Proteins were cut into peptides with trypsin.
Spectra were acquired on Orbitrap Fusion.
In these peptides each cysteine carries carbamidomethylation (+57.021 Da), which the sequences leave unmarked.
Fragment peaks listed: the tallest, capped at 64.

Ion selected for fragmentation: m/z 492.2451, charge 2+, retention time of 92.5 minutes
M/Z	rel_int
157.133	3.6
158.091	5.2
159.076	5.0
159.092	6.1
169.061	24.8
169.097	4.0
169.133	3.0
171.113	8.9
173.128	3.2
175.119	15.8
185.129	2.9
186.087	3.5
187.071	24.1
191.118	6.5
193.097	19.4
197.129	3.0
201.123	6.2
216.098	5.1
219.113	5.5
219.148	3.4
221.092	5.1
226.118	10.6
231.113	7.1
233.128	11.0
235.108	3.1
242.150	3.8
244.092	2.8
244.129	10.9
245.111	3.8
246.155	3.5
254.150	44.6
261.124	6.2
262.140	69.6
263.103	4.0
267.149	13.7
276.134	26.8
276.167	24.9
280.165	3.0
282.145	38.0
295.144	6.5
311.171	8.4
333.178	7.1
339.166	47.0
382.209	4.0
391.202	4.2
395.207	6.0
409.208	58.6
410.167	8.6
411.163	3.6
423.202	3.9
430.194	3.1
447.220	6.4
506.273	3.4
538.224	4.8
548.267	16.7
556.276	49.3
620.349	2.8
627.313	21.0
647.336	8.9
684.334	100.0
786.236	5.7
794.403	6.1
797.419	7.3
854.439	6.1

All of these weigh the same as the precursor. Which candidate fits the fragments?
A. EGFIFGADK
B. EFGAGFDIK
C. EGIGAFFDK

Option C: EGIGAFFDK. Matched b and y ions per candidate: 6 for A, 1 for B and 8 for C.

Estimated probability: 99%
Ion assignments: y6 (684.334), y2 (262.140), y3 (409.208), y4 (556.276), b4-H2O (339.166), b3-H2O (282.145), int(GAF) (276.134), b2-H2O (169.061), b2 (187.071), y5 (627.313), int(FF-CO) (267.149), y2-H2O (244.129), int(GI) (171.113), int(FFD) (410.167), y7 (797.419), int(FF) (295.144), int(AF-CO) (191.118), y8 (854.439), int(AF) (219.113), a2 (159.076), y3-H2O (391.202), int(FD) (263.103), int(GAFF) (423.202), y2-NH3 (245.111), int(IGA) (242.150), int(FD-CO) (235.108)
Further peaks fit a co-eluting peptide: GYLSPYFVTNADK/3 at m/z 492.25, with b2 (221.092), y3 (333.178), y4 (447.220), y5 (548.267), y6 (647.336), y7 (794.403)